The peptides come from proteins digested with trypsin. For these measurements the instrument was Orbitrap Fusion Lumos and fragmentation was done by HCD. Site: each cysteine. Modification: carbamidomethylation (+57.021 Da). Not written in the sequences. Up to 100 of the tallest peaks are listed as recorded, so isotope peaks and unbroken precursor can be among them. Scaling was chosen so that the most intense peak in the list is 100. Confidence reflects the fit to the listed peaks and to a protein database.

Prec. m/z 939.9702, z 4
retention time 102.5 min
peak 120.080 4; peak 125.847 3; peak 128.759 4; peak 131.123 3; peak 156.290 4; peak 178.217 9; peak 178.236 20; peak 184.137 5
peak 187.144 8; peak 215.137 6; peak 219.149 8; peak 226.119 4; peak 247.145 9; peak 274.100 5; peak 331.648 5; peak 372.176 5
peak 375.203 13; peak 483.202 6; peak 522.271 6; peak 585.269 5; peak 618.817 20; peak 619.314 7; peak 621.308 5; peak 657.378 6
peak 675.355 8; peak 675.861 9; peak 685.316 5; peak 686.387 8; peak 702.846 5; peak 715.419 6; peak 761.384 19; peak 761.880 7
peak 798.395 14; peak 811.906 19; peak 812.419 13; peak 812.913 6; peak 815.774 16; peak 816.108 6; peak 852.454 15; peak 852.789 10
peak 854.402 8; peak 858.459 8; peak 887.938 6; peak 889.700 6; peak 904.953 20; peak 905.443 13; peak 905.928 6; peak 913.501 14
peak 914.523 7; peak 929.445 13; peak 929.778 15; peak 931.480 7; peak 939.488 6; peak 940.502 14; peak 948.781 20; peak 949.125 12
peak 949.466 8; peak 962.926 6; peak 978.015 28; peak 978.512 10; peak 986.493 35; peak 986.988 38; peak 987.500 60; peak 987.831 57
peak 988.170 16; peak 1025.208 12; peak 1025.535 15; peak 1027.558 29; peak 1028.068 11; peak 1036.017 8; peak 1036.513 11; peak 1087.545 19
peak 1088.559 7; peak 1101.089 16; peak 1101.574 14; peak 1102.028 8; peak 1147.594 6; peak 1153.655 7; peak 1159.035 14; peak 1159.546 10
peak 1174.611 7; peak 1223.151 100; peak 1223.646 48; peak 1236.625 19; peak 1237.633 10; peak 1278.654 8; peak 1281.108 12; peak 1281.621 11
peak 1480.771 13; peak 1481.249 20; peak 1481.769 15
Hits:
* TLESLLSGLGPAGPFDMVYWTGDIPAHNIWQQSR, probable
Precursor mass error: +2.9 ppm
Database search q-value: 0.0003
Measured neutral mass: 3755.852 Da
Peak annotations:
931.480,y7
1236.625,y10
618.817,y10²⁺
675.355,y11²⁺
761.384,y13²⁺
811.906,y14²⁺
904.953,y15²⁺
986.493,y16²⁺
1036.017,y17²⁺
1159.035,y19²⁺
1281.108,y21²⁺
854.402,y21³⁺
929.445,y24³⁺
215.137,b2
657.378,b6
914.523,b9
187.144,a2
226.119,int GPA
585.269,int PAGPFD
120.080,imm. F
619.314,y10²⁺ isotope
675.861,y11²⁺ isotope
761.880,y13²⁺ isotope
929.778,y24³⁺ isotope
986.988,y16²⁺ isotope
1036.513,y17²⁺ isotope
1159.546,y19²⁺ isotope
1237.633,y10 isotope
1281.621,y21²⁺ isotope